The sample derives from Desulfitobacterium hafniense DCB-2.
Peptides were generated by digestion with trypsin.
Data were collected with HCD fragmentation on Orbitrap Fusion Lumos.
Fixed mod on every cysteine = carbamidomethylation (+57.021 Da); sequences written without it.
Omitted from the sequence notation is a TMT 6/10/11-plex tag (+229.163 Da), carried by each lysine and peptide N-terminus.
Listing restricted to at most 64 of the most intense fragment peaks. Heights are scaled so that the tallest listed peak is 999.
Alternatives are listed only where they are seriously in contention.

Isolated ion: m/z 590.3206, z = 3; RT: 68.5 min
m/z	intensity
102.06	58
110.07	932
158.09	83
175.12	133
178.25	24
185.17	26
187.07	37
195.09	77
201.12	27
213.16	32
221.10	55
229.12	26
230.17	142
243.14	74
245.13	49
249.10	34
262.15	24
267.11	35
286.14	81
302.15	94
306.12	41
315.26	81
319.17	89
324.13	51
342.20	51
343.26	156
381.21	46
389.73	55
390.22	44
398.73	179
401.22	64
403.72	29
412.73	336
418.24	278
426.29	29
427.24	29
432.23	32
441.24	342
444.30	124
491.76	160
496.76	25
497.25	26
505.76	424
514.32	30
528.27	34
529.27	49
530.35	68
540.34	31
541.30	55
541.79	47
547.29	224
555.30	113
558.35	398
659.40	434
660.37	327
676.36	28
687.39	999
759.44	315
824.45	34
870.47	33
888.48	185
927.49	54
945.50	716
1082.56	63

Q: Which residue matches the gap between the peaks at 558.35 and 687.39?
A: The spacing of 129.04 matches glutamate (E), whose residue mass is 129.04.

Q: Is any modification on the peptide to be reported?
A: None to report.

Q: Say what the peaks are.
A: {"y1 +R": 175.12, "y2 +S": 262.15, "y3 +G": 319.17, "y4 +V": 418.24, "y5 +E": 547.29, "y6 +L": 660.37, "y7 +V": 759.44, "y8 +E": 888.48, "y9 +G": 945.50, "y10 +H": 1082.56, "y10++": 541.79, "b1 +I": 343.26, "b2 +T": 444.30, "b3 +N": 558.35, "b4 +E": 687.39, "b5 +H": 824.45, "b5++": 412.73, "b6++ +G": 441.24, "b7++ +E": 505.76, "b8++ +V": 555.30, "b10++ +LE": 676.36, "y1-NH3": 158.09, "y2-NH3": 245.13, "y3-NH3": 302.15, "y4-NH3": 401.22, "y5-H2O": 529.27, "y8-H2O": 870.47, "y9-H2O": 927.49, "b2-H2O": 426.29, "b3-H2O": 540.34, "b5-H2O++": 403.72, "b6-H2O++": 432.23, "b7-H2O++": 496.76, "a1": 315.26, "a3": 530.35, "a4": 659.40, "VL-CO internal": 185.17, "GE internal": 187.07, "HG internal": 195.09, "EV-CO internal": 201.12, "VL internal": 213.16, "EV internal": 229.12, "LE internal": 243.14, "EH-H2O internal": 249.10, "EH internal": 267.11, "GEV internal": 286.14, "EHG-H2O internal": 306.12, "EHG internal": 324.13, "EVL internal": 342.20, "E immonium": 102.06, "H immonium": 110.07, "whole tag": 230.17}

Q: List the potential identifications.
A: ITNEHGEVLEVGSR
Confidence: 99%

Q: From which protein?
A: Putative zinc-finger domain-containing protein (Dhaf_3163, B8G1D3), residues 464 to 477.

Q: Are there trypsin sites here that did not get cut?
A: None present.